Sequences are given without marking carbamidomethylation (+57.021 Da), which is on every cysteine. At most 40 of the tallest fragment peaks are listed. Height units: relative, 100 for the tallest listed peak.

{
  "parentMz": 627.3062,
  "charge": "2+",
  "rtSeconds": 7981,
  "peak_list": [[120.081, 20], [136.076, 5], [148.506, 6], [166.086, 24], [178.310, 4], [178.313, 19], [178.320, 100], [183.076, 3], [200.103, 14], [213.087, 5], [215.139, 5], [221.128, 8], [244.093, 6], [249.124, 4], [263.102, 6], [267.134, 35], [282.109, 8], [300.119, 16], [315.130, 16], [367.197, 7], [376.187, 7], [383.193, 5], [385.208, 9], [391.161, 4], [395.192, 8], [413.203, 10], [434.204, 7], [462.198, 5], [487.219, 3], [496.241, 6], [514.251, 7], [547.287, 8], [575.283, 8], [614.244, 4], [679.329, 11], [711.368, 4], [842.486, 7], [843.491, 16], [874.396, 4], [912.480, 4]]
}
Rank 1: AQDFLPDSITF
Assignment confidence: secure, 99%
Not ruled out: n/a
Precursor mass error: +0.2 ppm
Explained intensity: 47%
Bonds covered: 7 of 10
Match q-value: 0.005
Peak labels: {"120.081": "immonium F", "166.086": "y1", "183.076": "b2-NH3", "200.103": "b2", "249.124": "y2-H2O", "267.134": "y2", "282.109": "int. PDS-H2O", "300.119": "int. PDS", "315.130": "b3", "376.187": "int. DFL", "391.161": "int. QDF", "413.203": "int. LPDS", "434.204": "a4", "462.198": "b4", "514.251": "int. PDSIT", "547.287": "a5", "575.283": "b5", "679.329": "y6", "874.396": "b8"}

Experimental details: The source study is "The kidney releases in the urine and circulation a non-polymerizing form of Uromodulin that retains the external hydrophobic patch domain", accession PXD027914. The sample was obtained from Homo sapiens. Recorded for this sample: method: Orbitrap Fusion Lumos, chymotrypsin digest, EThcD. Digestion of the proteins employed chymotrypsin. Fragmentation | HCD.